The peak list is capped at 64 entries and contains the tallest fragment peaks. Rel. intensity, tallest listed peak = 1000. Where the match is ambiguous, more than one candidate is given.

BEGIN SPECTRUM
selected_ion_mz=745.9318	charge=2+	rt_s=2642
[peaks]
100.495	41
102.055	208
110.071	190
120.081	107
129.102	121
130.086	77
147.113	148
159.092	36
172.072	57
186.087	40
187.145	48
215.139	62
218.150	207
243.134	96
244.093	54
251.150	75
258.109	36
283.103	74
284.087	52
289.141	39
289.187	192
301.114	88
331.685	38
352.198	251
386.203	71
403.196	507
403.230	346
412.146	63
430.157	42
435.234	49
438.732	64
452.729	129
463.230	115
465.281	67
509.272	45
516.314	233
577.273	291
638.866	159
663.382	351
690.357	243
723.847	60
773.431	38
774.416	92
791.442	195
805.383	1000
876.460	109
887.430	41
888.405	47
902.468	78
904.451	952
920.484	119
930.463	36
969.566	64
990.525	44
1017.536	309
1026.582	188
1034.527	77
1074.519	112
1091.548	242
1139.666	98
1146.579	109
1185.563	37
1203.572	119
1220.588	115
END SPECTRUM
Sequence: TLHLGPEELLVAAK (99%)
Modifications: none
Elemental formula: C68H115N17O20
Monoisotopic mass: 1489.8504 Da
Mass error: -0.9 ppm
Bond coverage: 8 of 13
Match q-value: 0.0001
Residues the ladder does not order: T1-L2, P6-L9, L10-V11
Fragment matches:
m/z 102.055: E immonium
m/z 110.071: H immonium
m/z 129.102: y1-H2O
m/z 130.086: y1-NH3
m/z 147.113: y1
m/z 187.145: a2
m/z 215.139: b2
m/z 218.150: y2
m/z 289.187: y3
m/z 352.198: b3
m/z 465.281: b4
m/z 638.866: y12²⁺
m/z 969.566: y9
m/z 990.525: b9
m/z 1026.582: y10
m/z 1139.666: y11

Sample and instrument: The digest was prepared with trypsin. Mass spectrometer: Orbitrap Exploris 480. Fragmentation method: HCD.